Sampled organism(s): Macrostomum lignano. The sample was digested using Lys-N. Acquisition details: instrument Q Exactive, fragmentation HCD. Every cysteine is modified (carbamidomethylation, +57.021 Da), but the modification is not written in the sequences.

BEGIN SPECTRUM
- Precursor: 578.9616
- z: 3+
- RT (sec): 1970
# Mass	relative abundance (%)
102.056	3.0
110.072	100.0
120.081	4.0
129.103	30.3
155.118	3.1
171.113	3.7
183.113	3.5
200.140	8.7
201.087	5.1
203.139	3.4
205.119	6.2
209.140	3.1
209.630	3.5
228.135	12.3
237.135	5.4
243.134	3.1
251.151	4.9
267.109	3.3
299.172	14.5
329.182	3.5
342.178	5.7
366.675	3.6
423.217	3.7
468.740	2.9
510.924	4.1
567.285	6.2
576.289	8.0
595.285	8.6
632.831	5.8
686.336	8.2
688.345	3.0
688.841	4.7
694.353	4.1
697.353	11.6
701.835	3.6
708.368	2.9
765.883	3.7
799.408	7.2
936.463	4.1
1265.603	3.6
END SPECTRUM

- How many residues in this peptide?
  It contains 15 residues.

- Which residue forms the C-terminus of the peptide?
  It is serine (S).

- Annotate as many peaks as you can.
  205.119	y2 +VS
342.178	y3 +H
200.140	b2 +KA
329.182	b3 +E
686.336	b6 +LED
468.740	b8^2 +LH
576.289	b10^2 +SQ
632.831	b11^2 +L
697.353	b12^2 +E
765.883	b13^2 +H
694.353	y6-18
183.113	b2-17
567.285	b10-18^2
688.345	b12-18^2
688.841	b12-17^2
201.087	internal-AE
209.140	internal-HV-28
237.135	internal-HV
243.134	internal-EL
251.151	internal-LH
267.109	internal-EH
102.056	imm. E
110.072	imm. H

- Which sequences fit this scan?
  KAELEDLHSQLEHVS (99%)

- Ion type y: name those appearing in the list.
  y2 and y3.

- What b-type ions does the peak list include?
  b2, b3, b6, b8, b10, b11, b12 and b13.